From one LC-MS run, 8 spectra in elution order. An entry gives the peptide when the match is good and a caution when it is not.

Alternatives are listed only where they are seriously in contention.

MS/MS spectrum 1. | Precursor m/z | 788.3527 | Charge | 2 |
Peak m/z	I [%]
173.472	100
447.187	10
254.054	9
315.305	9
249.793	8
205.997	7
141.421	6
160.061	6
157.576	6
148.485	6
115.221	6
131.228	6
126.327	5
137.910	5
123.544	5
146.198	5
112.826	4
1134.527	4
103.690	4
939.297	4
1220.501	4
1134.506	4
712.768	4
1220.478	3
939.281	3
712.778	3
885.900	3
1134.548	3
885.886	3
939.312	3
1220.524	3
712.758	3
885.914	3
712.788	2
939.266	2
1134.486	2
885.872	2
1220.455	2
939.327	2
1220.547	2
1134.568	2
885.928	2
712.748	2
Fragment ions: nothing assigned
First choice: unassigned
Neutral mass: 1574.691 Da

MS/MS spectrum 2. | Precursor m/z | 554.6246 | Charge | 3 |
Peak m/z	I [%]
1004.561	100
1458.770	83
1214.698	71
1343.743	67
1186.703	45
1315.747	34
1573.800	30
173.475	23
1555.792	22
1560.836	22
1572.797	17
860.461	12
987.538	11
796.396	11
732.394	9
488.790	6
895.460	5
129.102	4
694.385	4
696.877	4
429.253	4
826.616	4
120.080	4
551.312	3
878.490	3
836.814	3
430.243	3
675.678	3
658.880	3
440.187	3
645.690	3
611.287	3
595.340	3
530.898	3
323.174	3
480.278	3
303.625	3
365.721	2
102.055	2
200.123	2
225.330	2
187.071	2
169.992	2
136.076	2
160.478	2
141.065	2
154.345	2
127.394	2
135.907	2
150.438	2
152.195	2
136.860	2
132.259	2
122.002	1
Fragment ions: [(102.055, "E immonium"), (120.080, "F immonium"), (187.071, "y2-NH3"), (323.174, "b6^2"), (429.253, "b8^2"), (551.312, "b10^2"), (987.538, "b9-NH3"), (1004.561, "b9"), (1186.703, "a11"), (1214.698, "b11"), (1315.747, "a12"), (1343.743, "b12"), (1458.770, "b13"), (1555.792, "b14-NH3"), (1572.797, "b14"), (1573.800, "b14 13C")]
First choice: SSRGTRLVFPLEDNA - 90%
Formula: C71H116N22O24 | Theoretical neutral mass: 1660.8533 Da | Precursor error: -0.8 ppm | Share of listed intensity explained: 75% | Cleavages seen: 8 of 14 | Organism: Homo sapiens | Neutral mass: 1660.852 Da

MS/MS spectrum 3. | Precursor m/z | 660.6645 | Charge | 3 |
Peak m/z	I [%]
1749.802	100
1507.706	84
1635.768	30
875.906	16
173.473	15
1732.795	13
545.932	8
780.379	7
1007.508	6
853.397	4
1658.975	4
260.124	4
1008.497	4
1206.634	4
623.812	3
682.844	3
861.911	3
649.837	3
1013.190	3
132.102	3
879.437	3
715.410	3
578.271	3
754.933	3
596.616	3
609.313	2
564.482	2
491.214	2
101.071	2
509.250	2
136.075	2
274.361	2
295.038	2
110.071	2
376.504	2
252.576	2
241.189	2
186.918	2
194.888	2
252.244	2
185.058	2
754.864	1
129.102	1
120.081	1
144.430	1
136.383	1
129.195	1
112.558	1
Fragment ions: [(101.071, "Q immonium"), (110.071, "H immonium"), (120.081, "F immonium"), (132.102, "y1"), (780.379, "b6"), (879.437, "b7"), (1007.508, "b8"), (1507.706, "b12"), (1635.768, "b13"), (1732.795, "b14-NH3"), (1749.802, "b14")]
First choice: (pyro)-QVFERHVQTHFDQNVL - 90%
Formula: C89H130N26O26 | Theoretical neutral mass: 1978.9650 Da | Precursor error: +3.4 ppm | Share of listed intensity explained: 68% | Cleavages seen: 7 of 15 | Organism: Homo sapiens | Neutral mass: 1978.972 Da

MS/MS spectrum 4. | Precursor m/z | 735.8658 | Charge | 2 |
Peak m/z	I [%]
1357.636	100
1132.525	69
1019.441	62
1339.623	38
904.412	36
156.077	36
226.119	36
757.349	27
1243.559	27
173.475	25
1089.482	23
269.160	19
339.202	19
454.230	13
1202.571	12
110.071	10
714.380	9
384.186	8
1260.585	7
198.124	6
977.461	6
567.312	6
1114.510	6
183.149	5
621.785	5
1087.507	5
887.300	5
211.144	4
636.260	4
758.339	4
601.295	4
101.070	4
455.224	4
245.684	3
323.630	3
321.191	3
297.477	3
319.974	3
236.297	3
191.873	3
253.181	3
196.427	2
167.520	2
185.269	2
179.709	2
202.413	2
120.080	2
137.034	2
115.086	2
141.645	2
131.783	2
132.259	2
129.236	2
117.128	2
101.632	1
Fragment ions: [(101.070, "Q immonium"), (110.071, "H immonium"), (120.080, "F immonium"), (183.149, "a2"), (198.124, "internal PQ-CO"), (211.144, "b2"), (226.119, "internal PQ"), (321.191, "b3-H2O"), (339.202, "b3"), (454.230, "b4"), (567.312, "b5"), (601.295, "internal PQDIF"), (621.785, "y11-H2O^2"), (714.380, "b6"), (757.349, "y7"), (904.412, "y8"), (1114.510, "y10-H2O"), (1132.525, "y10"), (1243.559, "y11-NH3"), (1260.585, "y11"), (1339.623, "b12"), (1357.636, "y12")]
First choice: IPQDIFSHDTQGL - 75%
Neutral mass: 1469.717 Da

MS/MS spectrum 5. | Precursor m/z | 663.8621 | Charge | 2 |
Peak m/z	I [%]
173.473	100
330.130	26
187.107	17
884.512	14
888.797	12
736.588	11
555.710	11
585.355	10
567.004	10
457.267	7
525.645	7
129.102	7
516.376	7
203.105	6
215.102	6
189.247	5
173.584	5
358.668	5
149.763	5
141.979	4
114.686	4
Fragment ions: [(187.107, "a2"), (215.102, "b2"), (330.130, "b3"), (457.267, "y4"), (585.355, "y5"), (884.512, "y8")]
First choice: DVDLAEVKPLVE - 90%
Formula: C59H99N13O21 | Theoretical neutral mass: 1325.7078 Da | Precursor error: +1.4 ppm | Share of listed intensity explained: 29% | Cleavages seen: 5 of 11 | Organism: Homo sapiens | Neutral mass: 1325.710 Da

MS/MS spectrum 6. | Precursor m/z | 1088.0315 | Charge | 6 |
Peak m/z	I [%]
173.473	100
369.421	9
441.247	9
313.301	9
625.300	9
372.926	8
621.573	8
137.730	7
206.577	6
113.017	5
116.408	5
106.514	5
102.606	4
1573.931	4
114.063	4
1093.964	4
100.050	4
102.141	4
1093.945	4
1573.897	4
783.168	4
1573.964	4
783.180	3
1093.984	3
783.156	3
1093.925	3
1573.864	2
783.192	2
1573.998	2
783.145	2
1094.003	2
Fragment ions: nothing assigned
First choice: none found
Neutral mass: 6522.145 Da

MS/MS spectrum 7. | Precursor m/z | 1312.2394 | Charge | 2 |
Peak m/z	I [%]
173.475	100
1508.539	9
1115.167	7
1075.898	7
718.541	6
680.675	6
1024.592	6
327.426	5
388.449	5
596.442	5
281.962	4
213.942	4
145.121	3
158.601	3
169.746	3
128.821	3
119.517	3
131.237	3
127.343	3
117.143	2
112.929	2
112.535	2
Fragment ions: nothing assigned
First choice: none found
Neutral mass: 2622.464 Da

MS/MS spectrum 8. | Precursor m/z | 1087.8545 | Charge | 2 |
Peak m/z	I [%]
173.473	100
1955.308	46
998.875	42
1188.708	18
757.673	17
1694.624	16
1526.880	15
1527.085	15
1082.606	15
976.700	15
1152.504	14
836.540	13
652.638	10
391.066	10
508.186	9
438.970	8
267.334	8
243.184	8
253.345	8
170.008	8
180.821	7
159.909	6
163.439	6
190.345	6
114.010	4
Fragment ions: nothing assigned
First choice: none found
Neutral mass: 2173.694 Da

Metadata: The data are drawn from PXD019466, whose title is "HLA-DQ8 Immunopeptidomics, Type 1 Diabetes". organism=Homo sapiens. The sample: material: B lymphoblastoid cells (EBV-transformed), HLA-DQ8 immunopurified peptides; extract: anti-HLA-DQ immunoaffinity, acid elution. Digestion protocol: none (no protease). MS/MS acquired on Orbitrap Fusion.